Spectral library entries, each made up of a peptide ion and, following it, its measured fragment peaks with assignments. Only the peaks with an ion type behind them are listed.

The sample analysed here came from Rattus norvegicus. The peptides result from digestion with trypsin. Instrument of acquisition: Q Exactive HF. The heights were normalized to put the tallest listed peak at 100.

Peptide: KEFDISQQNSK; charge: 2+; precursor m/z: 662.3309
129.1023:100 (y1-H2O+)
1066.5162:31 (y9+)
691.3342:30 (y6+)
240.1336:30 (b2-H2O+)
1195.5441:17 (y10+)
919.4379:16 (y8+)
147.1115:16 (y1+)
234.1431:15 (y2+)
348.1841:14 (y3+)
258.1427:13 (b2+)
476.2425:11 (y4+)
653.8079:10 (precursor-NH3++)
130.0859:9 (y1-NH3+)
101.0710:9 (immonium Q)
101.1073:8 (a1+)
633.3198:8 (b5+)
520.2365:7 (b4+)
405.2112:7 (b3+)
331.1566:5 (y3-NH3+)
502.2249:5 (b4-H2O+)
202.0809:5 (int NS)
241.1169:5 (b2-NH3+)
459.2168:4 (y4-NH3+)
Certainty: very high, 99%

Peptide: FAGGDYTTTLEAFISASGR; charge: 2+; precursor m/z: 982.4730
1353.6836:100 (y13+)
1252.6539:71 (y12+)
937.4701:65 (y9+)
1151.6064:58 (y11+)
175.1187:50 (y1+)
136.0753:49 (immonium Y)
1050.5533:48 (y10+)
477.2403:45 (y5+)
808.4399:43 (y8+)
448.1808:33 (b5+)
1516.7618:30 (y14+)
219.1127:27 (b2+)
737.3866:26 (y7+)
191.1168:19 (a2+)
Certainty: very high, 99%

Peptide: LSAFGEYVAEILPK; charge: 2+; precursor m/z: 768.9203
244.1653:100 (y2+)
254.1495:89 (b3-H2O+)
183.1126:70 (b2-H2O+)
1118.6072:53 (y10+)
120.0808:53 (immonium F)
932.5431:38 (y8+)
357.2495:37 (y3+)
670.4116:32 (y6+)
201.1230:27 (b2+)
191.1178:26 (int AF-CO)
173.1283:24 (a2+)
272.1606:23 (b3+)
1265.6794:21 (y11+)
334.1386:18 (int FGE)
226.1548:17 (y2-H2O+)
470.3330:16 (y4+)
129.1022:13 (y1-H2O+)
314.1700:13 (int AEI)
147.1124:12 (y1+)
599.3765:11 (y5+)
350.1312:11 (int GEY)
219.1123:10 (int AF)
1336.7064:9 (y12+)
413.2399:9 (int VAEI)
136.0755:9 (immonium Y)
205.0969:8 (int FG)
463.2162:8 (int EYVA)
449.2000:7 (int GEYV)
306.1429:7 (int SAF)
427.2528:7 (int AEIL)
276.1326:6 (int AFG)
159.0757:6 (int SA)
497.1983:5 (int FGEY)
187.0709:5 (int GE)
300.1534:5 (int VAE)
131.0814:5 (int SA-CO)
201.0865:4 (int AE)
363.1656:4 (int SAFG)
1049.4873:4 (b10-H2O+)
130.0861:4 (y1-NH3+)
Certainty: very high, 99%

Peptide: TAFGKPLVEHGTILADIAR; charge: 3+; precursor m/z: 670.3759
752.9252:100 (y14++)
929.5419:88 (y9+)
145.0967:71 (a2+)
175.1183:57 (y1+)
173.0916:57 (b2+)
658.3912:46 (y6+)
1066.5966:44 (y10+)
359.2394:38 (y3+)
771.4646:27 (y7+)
872.5240:26 (y8+)
545.3036:25 (y5+)
1195.6327:25 (y11+)
845.4969:23 (y16++)
919.5228:23 (y17++ 13C)
743.9180:23 (y14-H2O++)
533.7996:21 (y10++)
704.3954:19 (y13++)
359.1770:19 (b4-H2O+)
333.1905:17 (int FGK)
919.0201:17 (y17++)
310.2119:16 (int PLV)
155.0810:15 (b2-H2O+)
Certainty: very high, 99%

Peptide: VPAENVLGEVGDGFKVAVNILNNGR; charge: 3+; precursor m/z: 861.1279
970.5410:100 (y9+)
986.5342:81 (y19++)
929.9907:69 (y18++)
1069.6069:69 (y10+)
800.4351:54 (y7+)
899.5051:48 (y8+)
511.2498:45 (b5+)
1193.1318:37 (y23++)
828.4406:36 (y16-NH3++)
298.1389:28 (int PAE)
412.1804:27 (int PAEN)
197.1277:27 (b2+)
573.3079:26 (y5+)
1157.6044:24 (y22++)
1093.0883:21 (y21++)
909.4619:20 (b9+)
836.9572:20 (y16++)
460.2239:20 (y4+)
828.1071:19 (y24+++)
1036.0681:18 (y20++)
901.4776:18 (y17++)
610.3174:17 (b6+)
1573.8395:17 (y15+)
494.2208:17 (b5-NH3+)
787.4259:16 (y15++)
1401.7961:16 (y13+)
624.3348:16 (int PAENVL)
270.1803:15 (int VLG)
483.2539:15 (a5+)
701.4043:15 (y13++)
686.3943:14 (y6+)
582.3267:13 (a6+)
1241.6674:13 (y24++)
268.1645:12 (b3+)
397.2077:11 (b4+)
315.1288:11 (int AEN)
244.0917:10 (int EN)
723.4006:10 (b7+)
343.1601:10 (int ENV)
892.4448:9 (b9-NH3+)
228.1334:8 (int NI)
Certainty: very high, 99%

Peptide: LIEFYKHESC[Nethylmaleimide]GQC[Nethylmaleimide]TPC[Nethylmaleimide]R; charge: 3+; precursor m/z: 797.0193
199.1802:100 (a2+)
1081.9409:31 (y15++)
1595.6045:30 (y11+)
227.1749:27 (b2+)
1329.5038:26 (y9+)
1458.5450:26 (y10+)
829.3305:23 (y5+)
500.2269:20 (y3+)
1072.9349:17 (y15-H2O++)
1014.4094:16 (y7+)
1017.4161:15 (y14++)
601.2765:13 (y4+)
862.3520:12 (y12++)
292.1645:12 (int YK)
943.8857:11 (y13++)
277.1180:10 (int EF)
175.1189:10 (y1+)
1242.4648:10 (y8+)
243.1337:9 (int IE)
267.1087:7 (int HE)
483.2021:7 (y3-NH3+)
356.2185:7 (b3+)
249.1228:6 (int EF-CO)
1138.4761:6 (y16++)
215.1391:5 (int IE-CO)
957.3897:5 (y6+)
913.4888:3 (b7-H2O+)
1723.6780:3 (y12+)
390.2004:3 (int IEF)
1008.9056:3 (y14-NH3++)
440.1825:3 (int EFY)
1441.5137:3 (y10-NH3+)
789.7911:3 (y11-NH3++)
1312.4678:3 (y9-NH3+)
422.1684:2 (int EFY-H2O)
259.1074:2 (int EF-H2O)
1578.5671:2 (y11-NH3+)
Certainty: very high, 99%